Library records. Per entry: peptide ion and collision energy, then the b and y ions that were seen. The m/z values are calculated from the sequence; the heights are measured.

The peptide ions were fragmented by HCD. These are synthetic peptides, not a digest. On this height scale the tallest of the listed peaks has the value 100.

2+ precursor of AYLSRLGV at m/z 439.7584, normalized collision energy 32
644.41 = 100 [y6]
531.32 = 48 [y5]
235.11 = 14 [b2]
807.47 = 8 [y7]
175.11 = 3 [y2]
444.29 = 3 [y4]
118.09 = 2 [y1]
591.32 = 2 [b5]
288.19 = 1 [y3]
761.43 = 1 [b7]

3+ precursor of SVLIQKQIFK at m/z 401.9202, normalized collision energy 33
791.48 = 100 [y6]
663.42 = 80 [y5]
187.11 = 77 [b2]
294.18 = 68 [y2]
147.11 = 66 [y1]
535.32 = 43 [y4]
452.78 = 37 [y7^2]
407.27 = 33 [y3]
509.33 = 28 [y8^2]
904.56 = 28 [y7]
300.19 = 13 [b3]
396.24 = 10 [y6^2]
332.21 = 3 [y5^2]
413.28 = 2 [b4]

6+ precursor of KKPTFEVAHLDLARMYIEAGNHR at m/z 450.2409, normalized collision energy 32
175.12 = 100 [y1]
483.24 = 74 [y4]
129.10 = 72 [b2^2]
554.28 = 72 [y5]
277.64 = 45 [y5^2]
312.18 = 42 [y2]
683.32 = 41 [y6]
426.22 = 38 [y3]
599.31 = 32 [y15^3]
773.38 = 29 [y13^2]
156.59 = 27 [y2^2]
829.93 = 21 [y14^2]
242.12 = 17 [y4^2]
659.33 = 14 [y11^2]
715.87 = 14 [y12^2]
213.61 = 12 [y3^2]
257.20 = 12 [b2]
622.98 = 12 [y16^3]
342.16 = 10 [y6^2]
796.41 = 8 [y7]
515.92 = 5 [y13^3]
519.79 = 5 [b9^2]
553.62 = 5 [y14^3]
634.34 = 5 [b16^3]
477.58 = 4 [y12^3]
415.74 = 3 [b7^2]

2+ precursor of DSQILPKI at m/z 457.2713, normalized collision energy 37
357.25 = 100 [y3]
260.20 = 37 [y2]
470.33 = 21 [y4]
331.12 = 16 [b3]
203.07 = 12 [b2]
132.10 = 9 [y1]
583.42 = 5 [y5]
444.21 = 4 [b4]